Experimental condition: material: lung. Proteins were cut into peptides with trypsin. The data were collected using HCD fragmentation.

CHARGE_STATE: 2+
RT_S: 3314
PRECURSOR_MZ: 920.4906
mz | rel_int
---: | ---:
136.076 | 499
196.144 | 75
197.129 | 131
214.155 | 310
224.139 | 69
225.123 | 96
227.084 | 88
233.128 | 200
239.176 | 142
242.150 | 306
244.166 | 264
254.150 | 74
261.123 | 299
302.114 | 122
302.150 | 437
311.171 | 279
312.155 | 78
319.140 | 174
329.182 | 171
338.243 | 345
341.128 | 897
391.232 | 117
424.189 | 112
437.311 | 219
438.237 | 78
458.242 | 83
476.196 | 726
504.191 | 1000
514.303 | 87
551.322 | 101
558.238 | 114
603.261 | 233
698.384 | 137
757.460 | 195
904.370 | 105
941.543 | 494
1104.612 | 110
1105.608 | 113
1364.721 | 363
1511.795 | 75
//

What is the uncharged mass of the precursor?
(m/z − 1.00728) × 2 = 1838.967 Da.

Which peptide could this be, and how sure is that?
* QLSFPYYPSPGVLFPK [0.99]

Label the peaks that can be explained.
immonium Y = 136.076 | a2+ = 214.155 | b2-H2O+ = 224.139 | b2-NH3+ = 225.123 | b2+ = 242.150 | y2+ = 244.166 | PGV internal = 254.150 | b3-H2O+ = 311.171 | b3-NH3+ = 312.155 | b3+ = 329.182 | y3+ = 391.232 | PYY internal = 424.189 | PSPGV internal = 438.237 | b4-H2O+ = 458.242 | PGVLF internal = 514.303 | PSPGVL internal = 551.322 | y7+ = 757.460 | y9+ = 941.543 | y10+ = 1104.612 | y10+ M+1 = 1105.608 | y12+ = 1364.721 | y13+ = 1511.795

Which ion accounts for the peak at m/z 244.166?
The annotation at m/z 244.166 is y2+, which stands for the last 2 residues (PK), charge 1+.

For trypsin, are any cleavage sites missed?
Zero missed sites.

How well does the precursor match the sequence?
The computed m/z is 920.4876; the error is therefore +3.2 ppm.

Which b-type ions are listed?
b2 and b3.